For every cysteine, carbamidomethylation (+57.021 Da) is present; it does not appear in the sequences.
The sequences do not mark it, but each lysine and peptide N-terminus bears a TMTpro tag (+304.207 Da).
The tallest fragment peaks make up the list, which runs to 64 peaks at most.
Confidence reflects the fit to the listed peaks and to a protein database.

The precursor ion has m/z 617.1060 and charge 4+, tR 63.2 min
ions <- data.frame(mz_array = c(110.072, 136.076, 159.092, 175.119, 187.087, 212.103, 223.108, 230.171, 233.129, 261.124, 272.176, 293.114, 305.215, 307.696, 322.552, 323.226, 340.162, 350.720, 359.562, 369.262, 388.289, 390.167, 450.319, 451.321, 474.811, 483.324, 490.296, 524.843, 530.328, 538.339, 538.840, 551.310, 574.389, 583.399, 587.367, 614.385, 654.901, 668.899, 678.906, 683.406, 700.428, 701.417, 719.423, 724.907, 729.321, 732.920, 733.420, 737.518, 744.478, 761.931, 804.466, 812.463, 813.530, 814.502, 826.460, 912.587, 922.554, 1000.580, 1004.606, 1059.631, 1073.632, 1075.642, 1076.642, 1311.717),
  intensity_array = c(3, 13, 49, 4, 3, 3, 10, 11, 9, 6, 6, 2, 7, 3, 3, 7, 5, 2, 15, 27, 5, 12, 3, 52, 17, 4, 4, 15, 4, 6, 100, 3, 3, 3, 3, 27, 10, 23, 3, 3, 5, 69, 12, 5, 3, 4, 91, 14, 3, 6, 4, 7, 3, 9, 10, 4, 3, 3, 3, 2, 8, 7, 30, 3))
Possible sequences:
1. KPNQPYEWISYK, confident
Formula: C98[13C]21H180N20[15N]6O29
Calculated monoisotopic mass: 2464.3936 Da
Matched intensity: 72%
Cleavages seen: 10 of 11
Protein: Long-chain-fatty-acid--CoA ligase 1 (Acsl1, P41216)
Taxon: Mus musculus
Neutral mass: 2464.395 Da
Annotated peaks: immonium Y 136.076 | immonium W 159.092 | int PN 212.103 | int PY-28 233.129 | int PY 261.124 | int YE 293.114 | tag ion 305.215 | y2^2 307.696 | int PNQ 340.162 | b1^2 369.262 | int PYE 390.167 | y1 451.321 | b3^2 474.811 | b4-17^2 530.328 | b4^2 538.840 | b5^2 587.367 | y2 614.385 | b6^2 668.899 | y3-18 683.406 | y3 701.417 | b7-17^2 724.907 | int PNQPYE 729.321 | b7^2 733.420 | b1 737.518 | y4 814.502 | b8^2 826.460 | y5 1000.580

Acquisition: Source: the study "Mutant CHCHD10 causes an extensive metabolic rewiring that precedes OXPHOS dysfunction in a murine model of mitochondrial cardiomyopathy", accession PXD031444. The sample was obtained from Mus musculus. Conditions of this sample: material: heart. Digestion protease: trypsin. For these measurements the instrument was Orbitrap Fusion Lumos and fragmentation was done by HCD.